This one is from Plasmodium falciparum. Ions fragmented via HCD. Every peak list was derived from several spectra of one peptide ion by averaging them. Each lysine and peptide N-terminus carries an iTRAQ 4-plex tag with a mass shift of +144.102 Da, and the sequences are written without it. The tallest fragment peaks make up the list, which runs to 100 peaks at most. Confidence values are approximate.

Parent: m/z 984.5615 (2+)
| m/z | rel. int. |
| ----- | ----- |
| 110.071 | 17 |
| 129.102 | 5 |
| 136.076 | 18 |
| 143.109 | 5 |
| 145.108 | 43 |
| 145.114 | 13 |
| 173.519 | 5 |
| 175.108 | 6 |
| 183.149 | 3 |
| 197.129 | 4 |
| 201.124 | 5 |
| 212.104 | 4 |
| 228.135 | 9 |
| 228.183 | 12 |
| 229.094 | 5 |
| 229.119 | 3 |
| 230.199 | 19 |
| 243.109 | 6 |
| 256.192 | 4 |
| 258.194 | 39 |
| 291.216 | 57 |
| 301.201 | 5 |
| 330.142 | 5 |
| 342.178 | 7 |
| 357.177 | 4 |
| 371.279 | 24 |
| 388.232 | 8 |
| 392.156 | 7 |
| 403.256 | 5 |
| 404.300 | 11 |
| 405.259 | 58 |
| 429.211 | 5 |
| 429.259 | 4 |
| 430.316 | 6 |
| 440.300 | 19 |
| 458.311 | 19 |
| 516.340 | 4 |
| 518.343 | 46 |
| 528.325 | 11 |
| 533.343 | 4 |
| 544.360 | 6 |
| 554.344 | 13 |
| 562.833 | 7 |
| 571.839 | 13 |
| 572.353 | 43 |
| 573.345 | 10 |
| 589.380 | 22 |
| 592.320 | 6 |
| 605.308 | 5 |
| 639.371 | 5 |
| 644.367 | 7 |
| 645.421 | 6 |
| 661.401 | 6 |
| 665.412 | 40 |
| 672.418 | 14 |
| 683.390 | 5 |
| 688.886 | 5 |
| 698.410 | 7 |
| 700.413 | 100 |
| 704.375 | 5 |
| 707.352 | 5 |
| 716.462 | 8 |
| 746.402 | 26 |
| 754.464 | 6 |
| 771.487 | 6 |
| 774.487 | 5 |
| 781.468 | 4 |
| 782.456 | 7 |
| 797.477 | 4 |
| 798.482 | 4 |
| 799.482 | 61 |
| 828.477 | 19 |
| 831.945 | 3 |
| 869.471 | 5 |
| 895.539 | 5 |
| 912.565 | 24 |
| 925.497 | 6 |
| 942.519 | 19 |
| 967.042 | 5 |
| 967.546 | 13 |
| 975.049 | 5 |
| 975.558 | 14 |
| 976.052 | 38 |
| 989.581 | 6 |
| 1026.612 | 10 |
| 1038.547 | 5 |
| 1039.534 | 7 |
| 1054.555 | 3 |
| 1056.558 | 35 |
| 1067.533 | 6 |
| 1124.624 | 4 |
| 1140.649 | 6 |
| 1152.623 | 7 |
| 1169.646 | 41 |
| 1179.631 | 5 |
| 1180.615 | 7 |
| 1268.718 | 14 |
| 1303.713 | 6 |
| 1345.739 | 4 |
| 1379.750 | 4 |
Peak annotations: 136.08 -> imm. Y | 145.11 -> whole tag | 201.12 -> LS internal | 228.14 -> QV internal | 229.09 -> NN internal | 230.20 -> a1 | 243.11 -> NQ internal | 258.19 -> b1 | 291.22 -> y1 | 330.14 -> SNQ internal | 342.18 -> NQV internal | 371.28 -> b2 | 388.23 -> y2-NH3 | 392.16 -> NNY internal | 405.26 -> y2 | 429.21 -> SNQV internal | 430.32 -> a3 | 440.30 -> b3-H2O | 458.31 -> b3 | 518.34 -> y3 | 544.36 -> a4 | 554.34 -> b4-H2O | 572.35 -> b4 | 665.41 -> y4 | 672.42 -> a5 | 683.39 -> b5-NH3 | 700.41 -> b5 | 771.49 -> a6 | 781.47 -> b6-H2O | 782.46 -> b6-NH3 | 799.48 -> b6 | 828.48 -> y5 | 895.54 -> b7-NH3 | 912.57 -> b7 | 925.50 -> y6-NH3 | 942.52 -> y6 | 975.56 -> parent-H2O^2 | 976.05 -> parent-NH3^2 | 1026.61 -> b8 | 1039.53 -> y7-NH3 | 1056.56 -> y7 | 1140.65 -> b9 | 1152.62 -> y8-NH3 | 1169.65 -> y8 | 1268.72 -> y9 | 1303.71 -> b10 | 1379.75 -> y10-NH3
Call: LLSNQVINNYFLNK [99%]
Modifications: only the fixed ones
Calculated monoisotopic mass: 1967.1084 Da
Bond coverage: 13 of 13